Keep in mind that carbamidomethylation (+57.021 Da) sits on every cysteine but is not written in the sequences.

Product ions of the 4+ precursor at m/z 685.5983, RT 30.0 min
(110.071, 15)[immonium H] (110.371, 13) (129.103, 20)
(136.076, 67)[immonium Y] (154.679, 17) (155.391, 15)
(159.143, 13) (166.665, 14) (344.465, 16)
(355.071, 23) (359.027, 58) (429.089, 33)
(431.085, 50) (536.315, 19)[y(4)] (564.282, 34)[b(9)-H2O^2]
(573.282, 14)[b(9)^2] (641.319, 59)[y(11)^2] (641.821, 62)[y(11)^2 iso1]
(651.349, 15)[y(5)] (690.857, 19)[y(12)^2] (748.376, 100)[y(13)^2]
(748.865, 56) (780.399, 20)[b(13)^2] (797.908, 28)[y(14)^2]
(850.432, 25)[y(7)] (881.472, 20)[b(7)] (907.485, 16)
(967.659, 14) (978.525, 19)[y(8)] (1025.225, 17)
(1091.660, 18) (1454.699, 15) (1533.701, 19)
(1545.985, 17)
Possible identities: {"LNHK[Carbamyl]PFTYTVDVTSDKAQDVYVR": "unlikely"}

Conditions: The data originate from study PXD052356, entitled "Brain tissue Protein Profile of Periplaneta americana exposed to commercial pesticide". Sample species: Periplaneta americana. Sample conditions: material: brain tissue; treatment: commercial pesticide (Laxman Rekha). The enzyme used for digestion was trypsin. Acquired on Q Exactive with HCD.